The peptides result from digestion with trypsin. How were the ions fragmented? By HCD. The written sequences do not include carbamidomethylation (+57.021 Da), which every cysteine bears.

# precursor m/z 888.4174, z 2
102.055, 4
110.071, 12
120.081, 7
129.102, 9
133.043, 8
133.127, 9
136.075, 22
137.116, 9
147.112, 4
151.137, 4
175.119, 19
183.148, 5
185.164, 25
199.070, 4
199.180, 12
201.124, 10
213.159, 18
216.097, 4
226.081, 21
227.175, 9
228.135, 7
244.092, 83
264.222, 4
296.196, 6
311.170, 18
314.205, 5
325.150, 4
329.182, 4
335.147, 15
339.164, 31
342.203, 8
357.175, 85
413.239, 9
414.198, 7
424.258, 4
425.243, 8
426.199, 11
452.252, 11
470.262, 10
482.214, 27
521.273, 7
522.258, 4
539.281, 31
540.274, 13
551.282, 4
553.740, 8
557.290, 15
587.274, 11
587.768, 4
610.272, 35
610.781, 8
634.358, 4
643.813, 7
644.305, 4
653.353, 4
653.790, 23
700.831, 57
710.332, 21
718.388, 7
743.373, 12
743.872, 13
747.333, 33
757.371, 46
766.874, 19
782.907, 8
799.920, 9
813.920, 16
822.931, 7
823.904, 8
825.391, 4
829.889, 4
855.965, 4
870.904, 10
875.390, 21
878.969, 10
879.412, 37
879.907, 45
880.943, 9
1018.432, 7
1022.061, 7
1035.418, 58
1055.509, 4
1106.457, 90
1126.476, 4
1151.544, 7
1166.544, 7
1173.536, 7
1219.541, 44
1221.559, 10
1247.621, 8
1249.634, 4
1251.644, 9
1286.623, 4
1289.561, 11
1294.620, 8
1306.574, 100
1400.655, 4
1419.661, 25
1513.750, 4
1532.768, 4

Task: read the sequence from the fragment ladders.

At charge 2+, a precursor m/z of 888.4174 gives a neutral mass of 1774.820 Da.

y series, read from the C-terminus, starting from water plus a proton (19.018):
y1 175.119: +156.101 = R
y2 335.147: +160.028 = C(+57.02)
y3 482.214: +147.067 = F
y4 610.272: +128.058 = Q
y5 747.333: +137.061 = H
y6 875.390: +128.057 = Q
y7 1035.418: +160.028 = C(+57.02)
y8 1106.457: +71.039 = A
y9 1219.541: +113.084 = L/I
y10 1306.574: +87.033 = S
y11 1419.661: +113.087 = L/I
From the last y ion up to MH+: 356.17 = a gap (residues unknown)

For the b series, read from the N-terminus and start from a proton (1.007):
b2 244.092: +243.085 = a gap that may be D + Q, or E + N, or G + W (this step gives no order)
b3 357.175: +113.083 = L/I
b4 470.262: +113.087 = L/I
b5 557.290: +87.028 = S
b 1166.544: +609.254 = a gap (residues unknown)
b 1294.620: +128.076 = Q
Interval from the last b ion to the full peptide (MH+ less H2O): 463.20 = a gap (residues unknown)

Putting the steps together: [gap 243.085]LLSLACQHQFCR. This is not a full sequence. Leu and Ile weigh the same, so both are written L.

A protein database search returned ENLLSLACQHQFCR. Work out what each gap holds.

EN weighs 243.086, for the gap of 243.085.
The whole peptide comes to 1774.824 Da, against 1774.820 measured.

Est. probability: 99%
Assigned peaks: 1306.574 is y10; 1106.457 is y8; 357.175 is b3; 244.092 is b2; 1035.418 is y7; 879.907 is prec-NH3^2+; 1219.541 is y9; 879.412 is prec-H2O^2+; 610.272 is y4; 747.333 is y5; 539.281 is b5-H2O; 339.164 is b3-H2O; 482.214 is y3; 1419.661 is y11; 653.790 is y10^2+; 710.332 is y11^2+; 875.390 is y6; 226.081 is b2-H2O; 766.874 is y12^2+; 175.119 is y1; 335.147 is y2; 557.290 is b5; 199.180 is internal-LL-CO; 110.071 is immonium H; 452.252 is b4-H2O; 1289.561 is y10-NH3; 470.262 is b4; 201.124 is internal-LS; 227.175 is internal-LL; 823.904 is y13^2+; 133.043 is immonium C(cam); 553.740 is y8^2+; 1294.620 is b11; 120.081 is immonium F; 228.135 is internal-NL; 1166.544 is b10; 296.196 is internal-LLS-H2O; 314.205 is internal-LLS; 329.182 is a3; 102.055 is a1; 653.353 is b6-NH3; 216.097 is a2